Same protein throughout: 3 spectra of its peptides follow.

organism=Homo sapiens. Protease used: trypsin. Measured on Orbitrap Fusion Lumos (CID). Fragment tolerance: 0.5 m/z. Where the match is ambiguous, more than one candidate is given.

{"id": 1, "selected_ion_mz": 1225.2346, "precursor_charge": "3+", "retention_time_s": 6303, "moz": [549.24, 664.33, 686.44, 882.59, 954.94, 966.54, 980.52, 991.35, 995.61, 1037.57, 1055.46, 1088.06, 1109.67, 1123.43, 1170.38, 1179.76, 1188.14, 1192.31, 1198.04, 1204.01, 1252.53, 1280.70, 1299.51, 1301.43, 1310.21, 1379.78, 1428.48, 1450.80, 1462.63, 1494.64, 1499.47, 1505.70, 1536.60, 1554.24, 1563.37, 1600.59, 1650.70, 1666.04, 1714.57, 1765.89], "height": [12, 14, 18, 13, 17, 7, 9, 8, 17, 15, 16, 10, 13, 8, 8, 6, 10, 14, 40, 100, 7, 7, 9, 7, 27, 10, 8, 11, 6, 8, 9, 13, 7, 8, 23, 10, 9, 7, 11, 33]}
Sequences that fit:
* (tmt)-ITQNPVINGNVALSDGHNTAEEDM(ox)EDDTSWR (0.99)
Fragment annotation: 549.24 y4, 664.33 y5, 686.44 b4, 882.59 b6, 954.94 y16++, 980.52 b17++, 995.61 b7, 1037.57 b18++, 1055.46 y8, 1088.06 b19++, 1109.67 b8, 1123.43 b20++, 1170.38 y9, 1188.14 b21++, 1252.53 b22++, 1280.70 b10, 1299.51 y10, 1310.21 b23++, 1379.78 b11, 1428.48 y11, 1450.80 b12, 1494.64 y27++, 1499.47 y12, 1505.70 b26++, 1554.24 b27-H2O++, 1563.37 b27++, 1600.59 y13, 1666.04 y30++, 1714.57 y14, 1765.89 b15

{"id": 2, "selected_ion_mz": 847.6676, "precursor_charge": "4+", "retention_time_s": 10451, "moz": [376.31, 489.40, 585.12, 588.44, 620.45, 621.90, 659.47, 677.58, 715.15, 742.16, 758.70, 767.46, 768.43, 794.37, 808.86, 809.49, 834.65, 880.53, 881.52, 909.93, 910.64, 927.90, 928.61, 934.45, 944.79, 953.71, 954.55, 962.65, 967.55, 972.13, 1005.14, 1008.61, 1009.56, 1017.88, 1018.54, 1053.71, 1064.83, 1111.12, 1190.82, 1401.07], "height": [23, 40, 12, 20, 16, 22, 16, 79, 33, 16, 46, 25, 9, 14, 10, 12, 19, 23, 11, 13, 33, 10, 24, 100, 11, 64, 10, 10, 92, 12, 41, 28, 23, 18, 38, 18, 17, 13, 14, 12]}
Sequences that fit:
* (tmt)-SVGFFLQC(cam)NAESDSTSWSC(cam)HAQAVLK(tmt) (0.99)
Fragment annotation: 376.31 y1, 489.40 y2, 588.44 y3, 620.45 b4, 621.90 y9++, 659.47 y4, 677.58 b10++, 715.15 y10++, 758.70 y11++, 767.46 b5, 768.43 b5 13C, 794.37 y19+++, 808.86 y12++, 880.53 b6, 881.52 b6 13C, 909.93 y14++, 927.90 b15-H2O++, 953.71 y15++, 1008.61 b7, 1017.88 y16++, 1053.71 y17++, 1190.82 y19++, 1401.07 b23++

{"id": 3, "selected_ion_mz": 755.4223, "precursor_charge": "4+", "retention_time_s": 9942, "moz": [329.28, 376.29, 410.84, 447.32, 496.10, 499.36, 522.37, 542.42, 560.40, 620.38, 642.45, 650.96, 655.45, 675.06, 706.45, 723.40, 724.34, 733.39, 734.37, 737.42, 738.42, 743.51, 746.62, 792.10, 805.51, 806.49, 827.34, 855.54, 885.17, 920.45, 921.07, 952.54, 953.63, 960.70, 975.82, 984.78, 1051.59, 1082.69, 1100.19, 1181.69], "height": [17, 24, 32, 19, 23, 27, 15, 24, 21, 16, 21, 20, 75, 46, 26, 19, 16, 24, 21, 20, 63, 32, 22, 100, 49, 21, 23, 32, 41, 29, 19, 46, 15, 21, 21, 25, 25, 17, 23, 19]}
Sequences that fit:
* (tmt)-VTFEVFVQADAPHGVAWDSK(tmt)K(tmt) (0.99)
Fragment annotation: 329.28 b1, 376.29 y1, 410.84 y3++, 675.06 y8++, 706.45 b4, 743.51 y9++, 792.10 y10++, 805.51 b5, 806.49 b5 13C, 855.54 b14-H2O++, 885.17 y12++, 920.45 y13++, 952.54 b6, 953.63 b6 13C, 984.78 y14++, 1051.59 b7, 1100.19 b18++

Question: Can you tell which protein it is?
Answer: Ubiquitin carboxyl-terminal hydrolase 7 (USP7, Q93009).

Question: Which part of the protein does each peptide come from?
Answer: ITQNPVINGNVALSDGHNTAEEDMEDDTSWR (36-66), SVGFFLQCNAESDSTSWSCHAQAVLK (114-139), VTFEVFVQADAPHGVAWDSKK (189-209).

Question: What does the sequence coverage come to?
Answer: 78/1102 residues (7%).